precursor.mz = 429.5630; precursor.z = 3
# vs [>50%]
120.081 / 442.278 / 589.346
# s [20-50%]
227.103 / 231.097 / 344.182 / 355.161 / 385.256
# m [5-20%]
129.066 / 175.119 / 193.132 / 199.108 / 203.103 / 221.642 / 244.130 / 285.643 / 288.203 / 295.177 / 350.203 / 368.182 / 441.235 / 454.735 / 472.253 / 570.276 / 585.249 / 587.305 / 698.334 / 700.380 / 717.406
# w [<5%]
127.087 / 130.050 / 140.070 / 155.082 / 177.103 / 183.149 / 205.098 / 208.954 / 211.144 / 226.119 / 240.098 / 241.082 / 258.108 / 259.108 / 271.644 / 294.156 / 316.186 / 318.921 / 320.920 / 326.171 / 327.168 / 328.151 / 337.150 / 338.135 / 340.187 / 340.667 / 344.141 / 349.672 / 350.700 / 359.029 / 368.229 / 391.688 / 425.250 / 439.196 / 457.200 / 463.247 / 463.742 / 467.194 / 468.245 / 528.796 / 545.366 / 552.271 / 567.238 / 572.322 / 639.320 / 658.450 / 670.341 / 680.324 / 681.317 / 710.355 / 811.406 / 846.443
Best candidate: TEIPEQFGPIR (0.99)
Mods: none | Theoretical neutral mass: 1285.6667 Da | Precursor mass error: +0.4 ppm | Share of listed intensity explained: 83% | Bond coverage: 9 of 10 | From protein: Echinoderm microtubule-associated protein-like 1 (EML1, O00423) | Species: Homo sapiens | Precursor neutral mass: 1285.667 Da
Fragment matches:
175.119: y1
288.203: y2
385.256: y3
193.132: y3^2+
442.278: y4
221.642: y4^2+
589.346: y5
295.177: y5^2+
717.406: y6
846.443: y7
472.253: y8^2+
528.796: y9^2+
231.097: b2
344.182: b3
441.235: b4
570.276: b5
698.334: b6
368.229: y3-NH3
425.250: y4-NH3
572.322: y5-NH3
700.380: y6-NH3
463.247: y8-H2O^2+
463.742: y8-NH3^2+
326.171: b3-H2O
552.271: b5-H2O
680.324: b6-H2O
203.103: a2
316.186: a3
670.341: a6
127.087: internal GP-CO
155.082: internal GP
177.103: internal FG-CO
183.149: internal IP-CO
199.108: internal PE-CO
205.098: internal FG
211.144: internal IP
227.103: internal PE
240.098: internal EQ-H2O
258.108: internal EQ
337.150: internal PEQ-H2O
340.187: internal EIP
355.161: internal PEQ
468.245: internal IPEQ
120.081: F immonium

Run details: The sample under study is from Homo sapiens. Enzyme used for proteolysis: trypsin. The data were collected using HCD fragmentation.